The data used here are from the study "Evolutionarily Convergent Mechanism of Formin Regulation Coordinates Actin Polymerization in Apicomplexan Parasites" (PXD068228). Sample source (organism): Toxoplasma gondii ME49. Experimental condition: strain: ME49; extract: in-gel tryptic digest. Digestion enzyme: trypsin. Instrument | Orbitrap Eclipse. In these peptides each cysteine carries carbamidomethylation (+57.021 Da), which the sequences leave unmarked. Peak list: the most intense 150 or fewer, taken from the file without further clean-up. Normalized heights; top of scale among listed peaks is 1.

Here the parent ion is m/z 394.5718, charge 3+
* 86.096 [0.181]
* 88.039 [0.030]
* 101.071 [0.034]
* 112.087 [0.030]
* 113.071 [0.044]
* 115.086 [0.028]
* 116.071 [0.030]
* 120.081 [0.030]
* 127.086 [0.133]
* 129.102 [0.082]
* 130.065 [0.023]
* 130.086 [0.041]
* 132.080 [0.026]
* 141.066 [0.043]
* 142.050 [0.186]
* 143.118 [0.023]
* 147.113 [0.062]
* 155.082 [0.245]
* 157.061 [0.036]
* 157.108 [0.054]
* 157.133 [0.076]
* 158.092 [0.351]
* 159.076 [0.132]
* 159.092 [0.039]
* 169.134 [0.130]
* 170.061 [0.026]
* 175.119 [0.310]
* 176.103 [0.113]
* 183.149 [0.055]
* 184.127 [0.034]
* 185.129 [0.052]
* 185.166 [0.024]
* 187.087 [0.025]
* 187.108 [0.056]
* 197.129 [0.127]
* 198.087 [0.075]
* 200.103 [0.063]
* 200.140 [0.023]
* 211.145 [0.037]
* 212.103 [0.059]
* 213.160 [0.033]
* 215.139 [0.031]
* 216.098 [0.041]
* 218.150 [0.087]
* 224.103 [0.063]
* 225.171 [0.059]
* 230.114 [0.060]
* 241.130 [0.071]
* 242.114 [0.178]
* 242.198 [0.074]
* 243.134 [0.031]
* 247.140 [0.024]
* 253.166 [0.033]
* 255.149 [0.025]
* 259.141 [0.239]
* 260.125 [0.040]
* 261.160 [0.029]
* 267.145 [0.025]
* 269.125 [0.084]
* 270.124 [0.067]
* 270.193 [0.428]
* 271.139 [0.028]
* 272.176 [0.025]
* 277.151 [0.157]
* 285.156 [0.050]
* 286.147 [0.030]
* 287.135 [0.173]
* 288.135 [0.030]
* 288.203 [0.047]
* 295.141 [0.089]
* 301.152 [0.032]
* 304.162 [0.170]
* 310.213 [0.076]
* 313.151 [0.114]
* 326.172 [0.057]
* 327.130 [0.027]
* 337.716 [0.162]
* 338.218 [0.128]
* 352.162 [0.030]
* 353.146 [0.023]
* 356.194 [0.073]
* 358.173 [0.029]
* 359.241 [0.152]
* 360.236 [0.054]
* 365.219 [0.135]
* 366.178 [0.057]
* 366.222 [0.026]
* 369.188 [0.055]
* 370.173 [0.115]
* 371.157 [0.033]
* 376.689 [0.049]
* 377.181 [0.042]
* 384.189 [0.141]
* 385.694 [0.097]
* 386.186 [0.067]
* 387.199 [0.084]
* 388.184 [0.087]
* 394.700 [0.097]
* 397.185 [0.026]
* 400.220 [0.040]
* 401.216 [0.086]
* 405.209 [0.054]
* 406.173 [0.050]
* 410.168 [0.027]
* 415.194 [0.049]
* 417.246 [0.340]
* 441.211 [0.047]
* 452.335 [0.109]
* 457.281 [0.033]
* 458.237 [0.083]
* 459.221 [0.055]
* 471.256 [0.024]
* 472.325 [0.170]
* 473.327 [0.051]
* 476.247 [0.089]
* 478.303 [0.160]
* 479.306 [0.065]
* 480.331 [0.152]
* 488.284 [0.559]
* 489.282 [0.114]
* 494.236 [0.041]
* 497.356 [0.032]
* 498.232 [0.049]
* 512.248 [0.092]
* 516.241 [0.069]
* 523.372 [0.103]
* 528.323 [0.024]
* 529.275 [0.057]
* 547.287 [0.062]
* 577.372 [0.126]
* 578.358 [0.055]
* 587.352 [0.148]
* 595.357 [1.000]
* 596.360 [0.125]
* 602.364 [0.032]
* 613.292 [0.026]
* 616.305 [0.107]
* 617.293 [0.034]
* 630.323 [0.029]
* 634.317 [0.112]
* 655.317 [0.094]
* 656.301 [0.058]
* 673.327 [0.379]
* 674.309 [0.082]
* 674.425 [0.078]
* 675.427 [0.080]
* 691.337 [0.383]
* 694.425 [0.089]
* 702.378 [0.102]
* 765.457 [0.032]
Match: RLPLDVALER (confidence 99%)
PTMs: none; Formula: C52H92N16O15; Monoisotopic mass: 1180.6928 Da; Intensity explained: 35%; Bonds covered: 8 of 9; Protein match: Dense granule protein GRA14 (GRA14, A0A125YK96); Location: 90-99; Taxon: Toxoplasma gondii; Residues the ladder does not order: R1-L2
Assigned peaks: immonium L/I (86.10) | immonium D (88.04) | immonium R-NH3 (112.09) | b2-NH3^2 (127.09) | y1-H2O (157.11) | y1-NH3 (158.09) | y1 (175.12) | b3^2 (184.13) | a2 (242.20) | b2-NH3 (253.17) | b2 (270.19) | y2-NH3 (287.14) | y2 (304.16) | internal PLD (326.17) | y3-NH3 (400.22) | y3 (417.25) | a4 (452.34) | y4-NH3 (471.26) | b4 (480.33) | y4 (488.28) | y4 iso1 (489.28) | y5 (587.35) | b5 (595.36) | b5 iso1 (596.36) | b6 (694.43) | y6 (702.38) | b7 (765.46)